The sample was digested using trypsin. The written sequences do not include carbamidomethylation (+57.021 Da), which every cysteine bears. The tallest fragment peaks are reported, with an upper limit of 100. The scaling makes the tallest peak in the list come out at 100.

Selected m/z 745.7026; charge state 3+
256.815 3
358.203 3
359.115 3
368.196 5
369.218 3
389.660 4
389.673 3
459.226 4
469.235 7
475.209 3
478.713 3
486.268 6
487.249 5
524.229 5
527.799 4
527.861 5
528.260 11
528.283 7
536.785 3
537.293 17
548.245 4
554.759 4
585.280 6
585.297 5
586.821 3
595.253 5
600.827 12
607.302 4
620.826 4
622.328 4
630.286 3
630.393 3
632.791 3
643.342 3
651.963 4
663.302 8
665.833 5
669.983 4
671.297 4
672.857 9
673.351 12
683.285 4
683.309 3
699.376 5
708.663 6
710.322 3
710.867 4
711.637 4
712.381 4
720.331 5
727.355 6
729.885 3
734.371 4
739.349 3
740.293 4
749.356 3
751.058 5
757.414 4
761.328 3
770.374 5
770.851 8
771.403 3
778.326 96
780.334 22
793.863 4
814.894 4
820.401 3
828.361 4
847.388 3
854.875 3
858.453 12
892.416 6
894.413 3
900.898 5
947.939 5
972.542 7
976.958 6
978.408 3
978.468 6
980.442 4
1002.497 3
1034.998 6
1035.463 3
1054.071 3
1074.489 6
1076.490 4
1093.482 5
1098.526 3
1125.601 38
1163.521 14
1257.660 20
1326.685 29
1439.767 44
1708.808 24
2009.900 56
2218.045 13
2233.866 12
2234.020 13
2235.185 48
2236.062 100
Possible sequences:
* TIDKDATIITAGGSLPSCMQR	90%
PTMs: only the fixed ones
Error: -7.8 ppm
Intensity explained: 34%
Bonds covered: 7 of 20
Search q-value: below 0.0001
Ion assignments: y6^2 (389.673), b9^2 (486.268), b10-H2O^2 (527.799), b10-NH3^2 (528.283), b12^2 (600.827), b13-NH3^2 (620.826), y12^2 (632.791), b14^2 (672.857), b7-H2O (727.355), y6 (778.326), b8 (858.453), y8 (978.468), y19-NH3^2 (1002.497), y9 (1035.463), y10-H2O (1074.489), b11-H2O (1125.601), y11 (1163.521), b13 (1257.660), b14-H2O (1326.685), b15-H2O (1439.767)